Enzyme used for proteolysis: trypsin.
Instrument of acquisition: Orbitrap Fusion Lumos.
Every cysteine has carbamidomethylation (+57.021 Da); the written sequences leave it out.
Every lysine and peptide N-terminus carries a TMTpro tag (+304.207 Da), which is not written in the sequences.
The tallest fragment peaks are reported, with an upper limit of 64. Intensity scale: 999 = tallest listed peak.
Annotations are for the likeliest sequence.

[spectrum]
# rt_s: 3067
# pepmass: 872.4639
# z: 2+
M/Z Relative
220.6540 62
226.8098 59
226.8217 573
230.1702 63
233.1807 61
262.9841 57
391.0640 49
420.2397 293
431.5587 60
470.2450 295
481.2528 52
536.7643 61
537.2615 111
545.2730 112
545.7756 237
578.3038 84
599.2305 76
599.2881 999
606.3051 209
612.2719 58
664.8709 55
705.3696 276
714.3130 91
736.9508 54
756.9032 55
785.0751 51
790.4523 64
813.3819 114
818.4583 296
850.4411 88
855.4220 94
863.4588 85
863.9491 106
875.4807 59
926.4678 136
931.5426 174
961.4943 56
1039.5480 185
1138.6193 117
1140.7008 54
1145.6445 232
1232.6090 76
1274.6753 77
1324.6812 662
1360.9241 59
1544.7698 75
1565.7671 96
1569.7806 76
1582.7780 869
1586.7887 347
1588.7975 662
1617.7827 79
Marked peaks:
mz,ion
470.2450,y4+
599.2881,y5+
714.3130,y6+
813.3819,y7+
926.4678,y8+
1039.5480,y9+
1138.6193,y10+
1324.6812,y12+
420.2397,b1+
606.3051,b3+
705.3696,b4+
818.4583,b5+
931.5426,b6+
1145.6445,b8+
1274.6753,b9+
578.3038,a3+
863.4588,precursor-H2O++
863.9491,precursor-NH3++
Peptide: DGEVIIVDEHTGR
Chance of being right: 99%
PTMs: only the fixed ones | Calculated monoisotopic mass: 1742.9124 Da | Error: +0.5 ppm | Explained intensity: 49% | Backbone bonds with an ion: 8 of 12 | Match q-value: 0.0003 | Neutral mass: 1742.913 Da | Stretches of unproven order: G2-E3, H10-R13